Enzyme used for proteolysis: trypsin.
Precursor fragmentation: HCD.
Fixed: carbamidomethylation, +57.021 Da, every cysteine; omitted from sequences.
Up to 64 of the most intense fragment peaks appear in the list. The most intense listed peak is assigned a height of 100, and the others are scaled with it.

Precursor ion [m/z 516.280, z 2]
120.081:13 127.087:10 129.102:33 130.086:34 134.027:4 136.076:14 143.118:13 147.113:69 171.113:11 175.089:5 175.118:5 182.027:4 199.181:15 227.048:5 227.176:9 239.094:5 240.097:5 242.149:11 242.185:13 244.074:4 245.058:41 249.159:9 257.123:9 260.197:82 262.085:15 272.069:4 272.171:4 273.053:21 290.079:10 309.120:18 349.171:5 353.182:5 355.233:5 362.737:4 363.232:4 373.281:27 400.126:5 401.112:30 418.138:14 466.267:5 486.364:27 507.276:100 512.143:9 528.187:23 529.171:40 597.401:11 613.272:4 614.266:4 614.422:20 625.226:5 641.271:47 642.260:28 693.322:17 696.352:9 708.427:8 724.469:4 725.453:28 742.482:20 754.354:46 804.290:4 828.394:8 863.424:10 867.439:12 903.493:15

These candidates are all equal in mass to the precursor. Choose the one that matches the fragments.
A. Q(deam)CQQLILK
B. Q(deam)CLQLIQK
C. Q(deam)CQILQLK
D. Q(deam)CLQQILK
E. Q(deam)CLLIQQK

(A)

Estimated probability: 99%
Identified fragments:
y(1)-18	129.102
y(1)-17	130.086
y(1)	147.113
int LI-28	199.181
int LI	227.176
int QL	242.149
y(2)-18	242.185
int QQ	257.123
y(2)	260.197
a(2)	262.085
b(2)-18	272.069
b(2)-17	273.053
b(2)	290.079
int QLI	355.233
y(6)-17^2	363.232
y(3)	373.281
b(3)-18	400.126
b(3)-17	401.112
b(3)	418.138
y(4)	486.364
precursor-18^2	507.276
b(4)-18	528.187
b(4)-17	529.171
y(5)-17	597.401
y(5)	614.422
b(5)-18	641.271
b(5)-17	642.260
y(6)-17	725.453
y(6)	742.482
b(6)-18	754.354
b(7)-18	867.439